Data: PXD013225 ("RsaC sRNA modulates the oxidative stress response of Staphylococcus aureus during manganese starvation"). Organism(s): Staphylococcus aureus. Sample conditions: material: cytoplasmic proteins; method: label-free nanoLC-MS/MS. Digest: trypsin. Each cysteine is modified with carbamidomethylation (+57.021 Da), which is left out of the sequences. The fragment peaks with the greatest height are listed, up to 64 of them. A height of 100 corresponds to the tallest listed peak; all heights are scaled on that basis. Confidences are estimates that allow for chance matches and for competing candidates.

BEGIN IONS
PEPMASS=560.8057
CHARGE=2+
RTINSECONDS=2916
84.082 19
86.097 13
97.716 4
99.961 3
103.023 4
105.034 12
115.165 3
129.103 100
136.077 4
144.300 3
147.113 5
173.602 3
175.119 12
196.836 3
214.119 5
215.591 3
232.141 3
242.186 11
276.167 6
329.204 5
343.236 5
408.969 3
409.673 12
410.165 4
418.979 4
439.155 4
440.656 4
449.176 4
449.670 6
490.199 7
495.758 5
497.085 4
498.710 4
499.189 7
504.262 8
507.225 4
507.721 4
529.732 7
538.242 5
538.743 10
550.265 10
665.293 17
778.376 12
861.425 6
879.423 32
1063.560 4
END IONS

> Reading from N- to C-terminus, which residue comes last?
That is lysine (K).

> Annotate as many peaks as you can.
129.103 = y1-H2O+; 879.423 = y8+; 84.082 = imm K-NH3; 665.293 = y6+; 86.097 = imm L/I; 778.376 = y7+; 242.186 = b2+; 550.265 = y5+; 504.262 = y9++; 147.113 = y1+; 343.236 = b3+

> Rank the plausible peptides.
IKTLN(+0.98)SCGVK
Chance of being right: 99%
Also possible: n/a

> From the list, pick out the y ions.
y1, y5, y6, y7, y8 and y9.

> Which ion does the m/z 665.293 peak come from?
Peak m/z 665.293 -> y6+: the last 6 residues (NSCGVK), charge 1+.

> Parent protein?
Succinate--CoA ligase [ADP-forming] subunit alpha (sucD, P66866), residues 263 to 272.

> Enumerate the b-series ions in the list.
b2 and b3.